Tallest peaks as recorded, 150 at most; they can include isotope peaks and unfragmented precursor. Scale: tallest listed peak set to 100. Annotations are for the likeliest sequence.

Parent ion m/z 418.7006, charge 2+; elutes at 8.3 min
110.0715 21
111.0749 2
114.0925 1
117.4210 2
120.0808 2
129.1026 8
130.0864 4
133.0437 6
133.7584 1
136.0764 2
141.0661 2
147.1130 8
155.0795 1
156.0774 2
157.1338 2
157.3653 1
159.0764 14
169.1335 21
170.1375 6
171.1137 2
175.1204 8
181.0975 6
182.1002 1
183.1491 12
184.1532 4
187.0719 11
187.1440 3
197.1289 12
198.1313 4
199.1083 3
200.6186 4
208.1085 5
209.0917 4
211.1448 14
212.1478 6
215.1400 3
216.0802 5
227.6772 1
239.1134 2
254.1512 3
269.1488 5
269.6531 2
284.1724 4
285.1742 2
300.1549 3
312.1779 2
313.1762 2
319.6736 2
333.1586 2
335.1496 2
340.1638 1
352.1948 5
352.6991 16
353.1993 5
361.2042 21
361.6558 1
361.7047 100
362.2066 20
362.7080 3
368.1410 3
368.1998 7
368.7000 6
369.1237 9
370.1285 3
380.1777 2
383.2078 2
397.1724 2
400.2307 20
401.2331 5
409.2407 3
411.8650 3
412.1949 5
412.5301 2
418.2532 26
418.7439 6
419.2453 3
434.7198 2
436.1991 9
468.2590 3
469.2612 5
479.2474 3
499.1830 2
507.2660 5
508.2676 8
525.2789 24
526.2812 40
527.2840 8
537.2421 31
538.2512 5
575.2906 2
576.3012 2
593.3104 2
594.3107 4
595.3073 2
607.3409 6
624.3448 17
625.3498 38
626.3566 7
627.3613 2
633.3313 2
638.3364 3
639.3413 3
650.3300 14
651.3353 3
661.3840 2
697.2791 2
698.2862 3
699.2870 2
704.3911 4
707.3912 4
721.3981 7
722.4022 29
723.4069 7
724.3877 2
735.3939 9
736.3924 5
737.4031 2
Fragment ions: 133.0437: immonium C(cam) | 159.0764: a2 | 175.1204: y1 | 187.0719: b2 | 300.1549: b3 | 335.1496: y2 | 436.1991: y3 | 537.2421: y4 | 650.3300: y5 | 651.3353: y5 iso1
Assignment: DALTTC(cam)R
Assignment confidence: 0.90
Alternatives: none in contention
PTMs: carbamidomethylation on C6
Chemical formula: C32H57N11O13S
Precursor mass error: +1.0 ppm
Backbone bonds with an ion: 5 of 6
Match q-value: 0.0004
Observed mass: 835.387 Da
Order taken from the database: D1-A2
Further peaks fit a co-eluting peptide: LPVGPSHK (2+, m/z 417.75): 147.1130: y1 | 211.1448: b2 | 284.1724: y2 | 468.2590: y4 | 525.2789: y5 | 624.3448: y6 | 721.3981: y7

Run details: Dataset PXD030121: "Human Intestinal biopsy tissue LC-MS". Species of origin: Homo sapiens. The protein sample was treated with trypsin for digestion. The peptide ions were fragmented by HCD; the mass spectrometer was Orbitrap Exploris 480.